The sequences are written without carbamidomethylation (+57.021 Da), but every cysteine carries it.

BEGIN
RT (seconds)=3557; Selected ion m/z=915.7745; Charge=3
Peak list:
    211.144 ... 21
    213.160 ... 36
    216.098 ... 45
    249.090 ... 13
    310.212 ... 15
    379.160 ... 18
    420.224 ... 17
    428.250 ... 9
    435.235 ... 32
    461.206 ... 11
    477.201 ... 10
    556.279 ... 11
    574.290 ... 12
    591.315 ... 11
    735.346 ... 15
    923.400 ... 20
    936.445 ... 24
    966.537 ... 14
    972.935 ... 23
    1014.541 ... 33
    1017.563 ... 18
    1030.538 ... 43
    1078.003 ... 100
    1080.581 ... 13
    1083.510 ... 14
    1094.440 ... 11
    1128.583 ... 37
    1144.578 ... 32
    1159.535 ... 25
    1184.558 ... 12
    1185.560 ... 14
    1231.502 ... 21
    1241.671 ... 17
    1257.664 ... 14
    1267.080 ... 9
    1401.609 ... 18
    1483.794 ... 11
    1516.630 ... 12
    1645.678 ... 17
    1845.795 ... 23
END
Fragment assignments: 420.22 is y3 +SWK, 735.35 is y5 +WE, 1094.44 is y8 +EDD, 1231.50 is y9 +H, 1401.61 is y11 +GL, 1516.63 is y12 +D, 1645.68 is y13 +E, 1845.80 is y15 +SI, 923.40 is y15^2, 972.94 is y16^2 +V, 1078.00 is y18^2 +PI, 1159.54 is y19^2 +Y, 1267.08 is y21^2 +SQ, 213.16 is b2 +LV, 428.25 is b4 +SQ, 591.32 is b5 +Y, 574.29 is b5-NH3, 211.14 is PI internal, 216.10 is SQ internal, 310.21 is PIV internal, 379.16 is SQY internal
Possible peptides: {"LVSQYPIVSIEDGLHEDDWESWK": "99%"}
Mods: none
Molecular formula: C125H181N29O41
Cleavages seen: 12 of 22
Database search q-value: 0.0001
From protein: Enolase (eno, P77972)
Residues: 279-301
Taxon: Synechocystis sp.
Residues whose order the peaks leave open: L1-V2, S3-Q4, P6-I7, S9-I10, G13-L14, E16-D18, W19-E20, S21-K23

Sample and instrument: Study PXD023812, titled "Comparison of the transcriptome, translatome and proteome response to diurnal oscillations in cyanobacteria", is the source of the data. The biological material was derived from Synechocystis sp. PCC 6803 substr. GT-I. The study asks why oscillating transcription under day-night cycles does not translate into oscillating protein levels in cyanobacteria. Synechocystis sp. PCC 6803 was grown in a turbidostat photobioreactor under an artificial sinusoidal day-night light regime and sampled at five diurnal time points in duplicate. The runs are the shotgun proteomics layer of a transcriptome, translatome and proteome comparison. Recorded for this sample: strain: PCC 6803 substrain GT-I; material: cells; medium: BG-11; setting: turbidostat photobioreactor, artificial day-night light regime, 7% CO2. Proteins were cut into peptides with trypsin. Spectra from Q Exactive HF, fragmentation method HCD.